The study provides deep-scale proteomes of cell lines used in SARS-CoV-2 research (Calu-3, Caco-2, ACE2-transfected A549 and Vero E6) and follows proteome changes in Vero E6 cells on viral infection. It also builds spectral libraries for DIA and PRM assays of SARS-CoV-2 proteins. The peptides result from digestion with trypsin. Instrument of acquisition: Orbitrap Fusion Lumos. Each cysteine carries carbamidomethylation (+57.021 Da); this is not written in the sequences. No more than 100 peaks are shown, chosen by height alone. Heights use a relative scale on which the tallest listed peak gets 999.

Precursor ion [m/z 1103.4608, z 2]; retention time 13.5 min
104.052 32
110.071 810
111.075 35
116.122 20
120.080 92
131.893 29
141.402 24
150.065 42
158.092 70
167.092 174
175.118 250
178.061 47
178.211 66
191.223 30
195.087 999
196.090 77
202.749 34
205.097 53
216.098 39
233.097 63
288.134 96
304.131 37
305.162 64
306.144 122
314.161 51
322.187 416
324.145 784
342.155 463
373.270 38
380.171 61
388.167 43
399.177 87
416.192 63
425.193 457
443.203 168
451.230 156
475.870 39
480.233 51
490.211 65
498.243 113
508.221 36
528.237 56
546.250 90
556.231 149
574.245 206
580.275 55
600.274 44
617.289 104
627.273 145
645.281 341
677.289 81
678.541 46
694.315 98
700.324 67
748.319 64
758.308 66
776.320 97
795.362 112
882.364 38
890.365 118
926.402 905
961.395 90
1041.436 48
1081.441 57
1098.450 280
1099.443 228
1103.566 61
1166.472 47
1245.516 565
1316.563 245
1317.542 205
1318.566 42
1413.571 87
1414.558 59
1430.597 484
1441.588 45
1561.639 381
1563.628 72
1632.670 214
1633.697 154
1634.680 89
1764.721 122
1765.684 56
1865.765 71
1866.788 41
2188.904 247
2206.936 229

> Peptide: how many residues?
19 amino acid residues.

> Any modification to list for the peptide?
No, none.

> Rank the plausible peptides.
1) HGFTMAMNAFGDMTNEEFR, probability 99%

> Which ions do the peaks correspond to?
y1 +R 175.118, y2 +F 322.187, y3 +E 451.230, y4 +E 580.275, y5 +N 694.315, y6 +T 795.362, y7 +M 926.402, y8 +D 1041.436, y9 +G 1098.450, y10 +F 1245.516, y11 +A 1316.563, y12 +N 1430.597, y13 +M 1561.639, y14 +A 1632.670, y15++ +M 882.364, b2 +HG 195.087, b3 +F 342.155, b4 +T 443.203, b5 +M 574.245, b6 +A 645.281, b7 +M 776.320, b8 +N 890.365, b9 +A 961.395, y1-NH3 158.092, y2-NH3 305.162, y5-NH3 677.289, y12-NH3 1413.571, b3-H2O 324.145, b4-H2O 425.193, b5-H2O 556.231, b6-H2O 627.273, b7-H2O 758.308, a2 167.092, a3 314.161, a5 546.250, a6 617.289, internal GF 205.097, internal TN 216.098, internal TM 233.097, internal GFT-H2O 288.134, internal TMA 304.131, internal GFT 306.144, internal AMNA 388.167, imm. M 104.052, imm. H 110.071, imm. F 120.080, imm. H isotope 111.075, b2 isotope 196.090

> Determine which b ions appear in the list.
b2, b3, b4, b5, b6, b7, b8 and b9.

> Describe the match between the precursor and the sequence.
The computed m/z is 1103.4612; the error is therefore -0.3 ppm.

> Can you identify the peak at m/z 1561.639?
That peak, m/z 1561.639, is y13: the last 13 residues (MNAFGDMTNEEFR), charge 1+.

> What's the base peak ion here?
That peak, m/z 195.087, is b2: the first 2 residues (HG), charge 1+.